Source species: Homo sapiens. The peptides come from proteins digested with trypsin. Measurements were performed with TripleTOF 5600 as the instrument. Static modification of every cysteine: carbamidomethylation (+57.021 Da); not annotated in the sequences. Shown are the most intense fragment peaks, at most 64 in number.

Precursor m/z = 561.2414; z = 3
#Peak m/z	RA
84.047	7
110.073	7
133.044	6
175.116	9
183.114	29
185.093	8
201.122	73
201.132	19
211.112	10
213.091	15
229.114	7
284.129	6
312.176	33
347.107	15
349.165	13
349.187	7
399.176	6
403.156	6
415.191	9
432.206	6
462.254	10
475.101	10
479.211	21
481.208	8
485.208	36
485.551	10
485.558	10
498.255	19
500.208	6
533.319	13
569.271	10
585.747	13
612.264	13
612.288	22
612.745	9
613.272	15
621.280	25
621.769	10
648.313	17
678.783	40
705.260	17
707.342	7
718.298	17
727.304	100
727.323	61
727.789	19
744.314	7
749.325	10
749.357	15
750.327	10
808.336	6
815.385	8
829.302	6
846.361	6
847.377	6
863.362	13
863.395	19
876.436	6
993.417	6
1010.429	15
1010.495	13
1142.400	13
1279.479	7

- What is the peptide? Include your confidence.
  #1 EVPDACFNHNGEHR	very strong, 99%

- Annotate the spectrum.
  110.073 -> immonium H | 133.044 -> immonium C(cam) | 175.116 -> y1 | 201.122 -> a2 | 211.112 -> b2-H2O | 229.114 -> b2 | 312.176 -> y2 | 399.176 -> FNH internal | 432.206 -> y7(2+) | 481.208 -> y4-NH3 | 485.208 -> y12(3+) | 585.747 -> y9(2+) | 612.264 -> y10-H2O(2+) | 612.288 -> y5 | 612.745 -> b11-NH3(2+) | 678.783 -> y11(2+) | 718.298 -> y12-H2O(2+) | 727.304 -> y12(2+) | 749.357 -> y6 | 846.361 -> y7-NH3 | 863.395 -> y7 | 993.417 -> y8-NH3